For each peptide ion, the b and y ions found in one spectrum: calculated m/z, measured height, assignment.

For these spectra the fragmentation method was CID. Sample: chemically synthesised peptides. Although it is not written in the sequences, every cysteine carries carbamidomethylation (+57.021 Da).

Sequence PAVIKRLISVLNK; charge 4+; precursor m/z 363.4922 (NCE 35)
mass=147.113, height=8 "y1"; mass=169.097, height=10 "b2"; mass=187.624, height=16 "y3^2"; mass=237.158, height=6 "y4^2"; mass=261.156, height=29 "y2"; mass=268.166, height=8 "b3"
mass=280.674, height=2 "y5^2"; mass=297.876, height=16 "b8^3"; mass=326.887, height=12 "b9^3"; mass=337.216, height=4 "y6^2"; mass=357.573, height=4 "y9^3"; mass=374.240, height=100 "y3"
mass=381.250, height=4 "b4"; mass=389.769, height=8 "b7^2"; mass=395.268, height=2 "y10^3"; mass=397.604, height=4 "b11^3"; mass=428.290, height=18 "y11^3"; mass=435.619, height=18 "b12^3"
mass=446.311, height=29 "b8^2"; mass=451.970, height=57 "y12^3"; mass=471.808, height=10 "y8^2"; mass=473.308, height=29 "y4"; mass=489.827, height=31 "b9^2"; mass=535.856, height=2 "y9^2"
mass=539.361, height=33 "b10^2"; mass=560.340, height=12 "y5"; mass=592.398, height=4 "y10^2"; mass=595.903, height=16 "b11^2"

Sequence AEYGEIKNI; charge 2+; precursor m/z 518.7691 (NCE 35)
mass=201.087, height=42 "b2"; mass=246.145, height=25 "y2"; mass=364.150, height=16 "b3"; mass=374.240, height=38 "y3"; mass=396.200, height=5 "b7^2"; mass=418.729, height=72 "y7^2"
mass=421.172, height=6 "b4"; mass=453.222, height=23 "b8^2"; mass=483.251, height=2 "y8^2"; mass=487.324, height=55 "y4"; mass=550.214, height=19 "b5"; mass=616.366, height=13 "y5"
mass=663.298, height=43 "b6"; mass=673.388, height=57 "y6"; mass=791.393, height=41 "b7"; mass=836.451, height=100 "y7"; mass=905.436, height=38 "b8"

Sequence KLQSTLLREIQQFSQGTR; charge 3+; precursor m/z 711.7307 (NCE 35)
mass=242.186, height=2 "b2"; mass=333.188, height=1 "y3"; mass=370.245, height=2 "b3"; mass=461.247, height=2 "y4"; mass=470.801, height=2 "b8^2"; mass=535.322, height=2 "b9^2"
mass=548.279, height=7 "y5"; mass=558.325, height=2 "b5"; mass=591.864, height=3 "b10^2"; mass=655.893, height=6 "b11^2"; mass=671.409, height=5 "b6"; mass=675.350, height=9 "y11^2"
mass=695.347, height=10 "y6"; mass=719.922, height=1 "b12^2"; mass=731.892, height=7 "y12^2"; mass=784.493, height=4 "b7"; mass=788.434, height=11 "y13^2"; mass=793.457, height=5 "b13^2"
mass=823.406, height=8 "y7"; mass=836.973, height=3 "b14^2"; mass=838.958, height=15 "y14^2"; mass=882.474, height=55 "y15^2"; mass=901.002, height=3 "b15^2"; mass=929.513, height=4 "b16^2"
mass=940.594, height=2 "b8"; mass=946.503, height=100 "y16^2"; mass=951.464, height=7 "y8"; mass=980.037, height=1 "b17^2"; mass=1003.045, height=95 "y17^2"; mass=1064.548, height=2 "y9"
mass=1069.636, height=1 "b9"; mass=1182.720, height=1 "b10"; mass=1193.591, height=2 "y10"

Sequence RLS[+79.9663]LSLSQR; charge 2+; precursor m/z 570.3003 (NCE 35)
mass=175.119, height=9 "y1"; mass=252.150, height=4 "y4^2"; mass=270.192, height=53 "b2"; mass=295.666, height=4 "y5^2"; mass=303.178, height=13 "y2"; mass=390.210, height=42 "y3"
mass=435.708, height=3 "y7^2"; mass=437.191, height=5 "b3"; mass=483.244, height=2 "b8^2"; mass=492.250, height=6 "y8^2"; mass=503.294, height=38 "y4"; mass=550.275, height=8 "b4"
mass=590.326, height=59 "y5"; mass=637.307, height=5 "b5"; mass=703.410, height=100 "y6"; mass=750.391, height=10 "b6"; mass=837.423, height=7 "b7"; mass=870.408, height=36 "y7"
mass=965.482, height=9 "b8"; mass=983.492, height=3 "y8"

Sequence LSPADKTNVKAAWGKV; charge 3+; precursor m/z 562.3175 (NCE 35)
mass=201.123, height=5 "b2"; mass=484.240, height=3 "b5"; mass=489.282, height=8 "y4"; mass=527.798, height=24 "b10^2"; mass=537.309, height=5 "y10^2"; mass=601.356, height=11 "y11^2"
mass=631.356, height=8 "y6"; mass=658.870, height=5 "y12^2"; mass=694.388, height=5 "y13^2"; mass=742.915, height=100 "y14^2"; mass=759.451, height=3 "y7"; mass=784.433, height=18 "b15^2"
mass=786.431, height=8 "y15^2"

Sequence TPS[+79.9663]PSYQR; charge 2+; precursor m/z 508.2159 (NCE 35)
mass=175.119, height=6 "y1"; mass=199.108, height=48 "b2"; mass=303.178, height=11 "y2"; mass=325.666, height=11 "y5^2"; mass=366.106, height=12 "b3"; mass=409.166, height=17 "y6^2"
mass=457.692, height=74 "y7^2"; mass=466.241, height=17 "y3"; mass=550.191, height=1 "b5"; mass=553.273, height=7 "y4"; mass=650.326, height=100 "y5"; mass=713.254, height=1 "b6"
mass=817.324, height=13 "y6"; mass=841.313, height=3 "b7"; mass=914.377, height=1 "y7"

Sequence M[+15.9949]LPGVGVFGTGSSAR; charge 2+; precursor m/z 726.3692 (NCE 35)
mass=261.127, height=3 "b2"; mass=477.242, height=2 "y5"; mass=514.269, height=8 "b5"; mass=571.291, height=1 "b6"; mass=578.289, height=2 "y6"; mass=596.309, height=100 "y13^2"
mass=635.311, height=6 "y7"; mass=670.359, height=7 "b7"; mass=782.379, height=10 "y8"; mass=817.428, height=3 "b8"; mass=881.448, height=3 "y9"; mass=938.469, height=18 "y10"
mass=975.497, height=2 "b10"; mass=1037.537, height=2 "y11"; mass=1191.612, height=23 "y13"